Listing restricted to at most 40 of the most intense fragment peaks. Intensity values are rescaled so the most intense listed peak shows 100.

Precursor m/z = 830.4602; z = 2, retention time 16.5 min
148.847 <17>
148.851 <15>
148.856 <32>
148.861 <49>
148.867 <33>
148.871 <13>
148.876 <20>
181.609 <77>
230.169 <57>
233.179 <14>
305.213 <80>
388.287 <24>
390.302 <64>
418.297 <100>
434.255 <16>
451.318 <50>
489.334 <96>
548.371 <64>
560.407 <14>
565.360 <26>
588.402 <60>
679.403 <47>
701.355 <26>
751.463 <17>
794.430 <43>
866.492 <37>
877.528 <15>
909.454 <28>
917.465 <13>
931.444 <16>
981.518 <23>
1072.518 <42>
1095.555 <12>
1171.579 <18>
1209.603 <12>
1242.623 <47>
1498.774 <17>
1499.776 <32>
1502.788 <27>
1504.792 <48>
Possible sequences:
  [+304.2071]-IAVYDDNNK[+304.2071], near certain
Calculated monoisotopic mass: 1658.9125 Da
Protein: 1-phosphatidylinositol 4,5-bisphosphate phosphodiesterase beta-4 (PLCB4, Q15147)
Residues: 772-780
Taxon: Homo sapiens
Measured neutral mass: 1658.906 Da
Annotation:
305.21 whole tag
390.30 a(1)
418.30 b(1)
451.32 y(1)
489.33 b(2)
560.41 a(3)
565.36 y(2)
588.40 b(3)
679.40 y(3)
751.46 b(4)
794.43 y(4)
866.49 b(5)
909.45 y(5)
981.52 b(6)
1072.52 y(6)
1095.56 b(7)
1171.58 y(7)
1209.60 b(8)
1242.62 y(8)

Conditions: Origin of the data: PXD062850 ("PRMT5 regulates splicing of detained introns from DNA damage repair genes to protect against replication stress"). Organism(s): Homo sapiens. Digestion of the proteins employed trypsin. Acquired on Orbitrap Eclipse with HCD.